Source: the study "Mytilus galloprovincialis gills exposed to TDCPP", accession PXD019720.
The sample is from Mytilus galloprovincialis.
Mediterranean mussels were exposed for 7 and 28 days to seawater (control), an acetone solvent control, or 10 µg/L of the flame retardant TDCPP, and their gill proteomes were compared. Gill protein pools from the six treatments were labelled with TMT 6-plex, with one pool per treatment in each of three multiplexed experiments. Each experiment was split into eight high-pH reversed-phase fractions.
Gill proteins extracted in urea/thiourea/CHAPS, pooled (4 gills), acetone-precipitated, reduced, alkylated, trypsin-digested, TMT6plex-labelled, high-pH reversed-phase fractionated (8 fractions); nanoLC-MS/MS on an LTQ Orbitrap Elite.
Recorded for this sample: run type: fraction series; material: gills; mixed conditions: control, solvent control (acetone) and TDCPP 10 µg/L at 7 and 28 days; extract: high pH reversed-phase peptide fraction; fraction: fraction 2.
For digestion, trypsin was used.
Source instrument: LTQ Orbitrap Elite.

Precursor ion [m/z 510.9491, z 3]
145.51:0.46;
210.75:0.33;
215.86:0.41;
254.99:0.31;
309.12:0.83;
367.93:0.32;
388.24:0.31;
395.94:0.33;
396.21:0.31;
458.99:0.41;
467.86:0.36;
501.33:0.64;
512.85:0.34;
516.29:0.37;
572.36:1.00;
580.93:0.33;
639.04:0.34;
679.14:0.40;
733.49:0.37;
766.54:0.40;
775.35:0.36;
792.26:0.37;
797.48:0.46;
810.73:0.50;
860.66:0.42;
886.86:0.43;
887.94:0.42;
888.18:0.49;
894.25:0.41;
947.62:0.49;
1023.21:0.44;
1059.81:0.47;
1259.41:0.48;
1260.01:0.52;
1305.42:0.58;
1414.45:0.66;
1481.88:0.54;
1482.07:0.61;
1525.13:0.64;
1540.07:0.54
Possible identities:
* [TMT6plex]-ASIAALNDELER [highly likely]
Error: +0.2 ppm; Bond coverage: 4 of 11; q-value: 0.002; Protein: Golgin subfamily B member 1 (MGAL_10B045670, A0A8B6HSS0); Location: 1192-1203
Fragment annotation:
- y6, 775.35
- b2, 388.24
- b3, 501.33
- b4, 572.36